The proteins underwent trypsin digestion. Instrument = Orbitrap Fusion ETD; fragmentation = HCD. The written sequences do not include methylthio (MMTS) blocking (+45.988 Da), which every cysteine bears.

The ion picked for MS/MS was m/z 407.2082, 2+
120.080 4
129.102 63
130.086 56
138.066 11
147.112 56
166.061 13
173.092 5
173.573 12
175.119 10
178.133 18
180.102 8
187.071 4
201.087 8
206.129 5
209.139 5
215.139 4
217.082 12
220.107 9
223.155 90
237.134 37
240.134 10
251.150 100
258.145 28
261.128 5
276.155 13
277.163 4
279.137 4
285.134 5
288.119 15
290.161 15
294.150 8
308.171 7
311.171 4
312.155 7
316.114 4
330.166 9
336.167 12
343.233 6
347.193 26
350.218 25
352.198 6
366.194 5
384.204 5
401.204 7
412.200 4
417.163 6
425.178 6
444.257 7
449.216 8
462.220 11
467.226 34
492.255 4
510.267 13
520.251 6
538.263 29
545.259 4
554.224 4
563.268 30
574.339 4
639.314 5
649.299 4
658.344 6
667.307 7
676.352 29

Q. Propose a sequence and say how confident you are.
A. HLTDAEK 99%

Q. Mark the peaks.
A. 251.150 is b2, 223.155 is a2, 129.102 is y1-H2O, 130.086 is y1-NH3, 147.112 is y1, 467.226 is b4, 563.268 is y5, 676.352 is y6, 538.263 is b5, 258.145 is y2-H2O, 347.193 is y3, 288.119 is int TDA, 510.267 is a5, 276.155 is y2, 217.082 is int TD, 462.220 is y4, 330.166 is y3-NH3, 449.216 is b4-H2O, 201.087 is int AE, 401.204 is int LTDA, 667.307 is b6, 352.198 is b3, 520.251 is b5-H2O, 658.344 is y6-H2O, 417.163 is int TDAE, 173.092 is int AE-CO, 639.314 is a6, 215.139 is int LT, 545.259 is y5-H2O, 316.114 is int DAE, 649.299 is b6-H2O, 187.071 is int DA

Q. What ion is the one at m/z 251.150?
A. Ion b2 is the peak at m/z 251.150: the first 2 residues (HL), charge 1+.

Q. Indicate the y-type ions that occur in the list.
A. y1, y2, y3, y4, y5 and y6.

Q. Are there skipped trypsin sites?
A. There are none.

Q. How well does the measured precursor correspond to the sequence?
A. -1.2 ppm, based on a calculated m/z of 407.2087.